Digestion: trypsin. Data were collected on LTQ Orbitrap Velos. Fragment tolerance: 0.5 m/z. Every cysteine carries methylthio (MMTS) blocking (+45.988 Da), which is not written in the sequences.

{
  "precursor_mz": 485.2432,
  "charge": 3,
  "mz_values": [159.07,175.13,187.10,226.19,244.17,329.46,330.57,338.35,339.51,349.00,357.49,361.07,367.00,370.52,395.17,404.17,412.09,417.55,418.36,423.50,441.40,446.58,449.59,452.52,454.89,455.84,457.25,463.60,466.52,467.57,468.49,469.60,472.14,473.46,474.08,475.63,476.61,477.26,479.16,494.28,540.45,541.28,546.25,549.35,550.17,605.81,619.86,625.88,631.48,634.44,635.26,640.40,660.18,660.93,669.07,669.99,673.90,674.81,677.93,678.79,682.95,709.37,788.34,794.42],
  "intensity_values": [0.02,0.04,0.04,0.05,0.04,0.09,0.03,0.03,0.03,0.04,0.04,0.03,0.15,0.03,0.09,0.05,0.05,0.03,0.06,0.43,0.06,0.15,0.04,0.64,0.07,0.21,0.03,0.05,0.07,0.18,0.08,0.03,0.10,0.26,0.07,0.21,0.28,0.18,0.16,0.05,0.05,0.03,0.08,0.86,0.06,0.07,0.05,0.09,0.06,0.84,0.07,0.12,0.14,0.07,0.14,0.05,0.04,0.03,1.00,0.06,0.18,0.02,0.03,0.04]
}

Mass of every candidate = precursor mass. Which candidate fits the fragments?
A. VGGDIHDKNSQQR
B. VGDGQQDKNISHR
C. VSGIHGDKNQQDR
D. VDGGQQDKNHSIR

Final answer: C, VSGIHGDKNQQDR. Count of matched b and y ions: 6 for A, 7 for B, 19 for C and 9 for D.

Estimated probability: 0.99
Matched peaks:
159.07: a2
175.13: y1
187.10: b2
244.17: b3
395.17: y6^2
423.50: y11^3
452.52: y7^2 or y12^3
454.89: b9^2
494.28: b5
546.25: y4
549.35: y9^2
605.81: y10^2
634.44: y11^2
640.40: b12^2
660.18: y5
669.07: y12-H2O^2
677.93: y12^2
788.34: y6
794.42: b8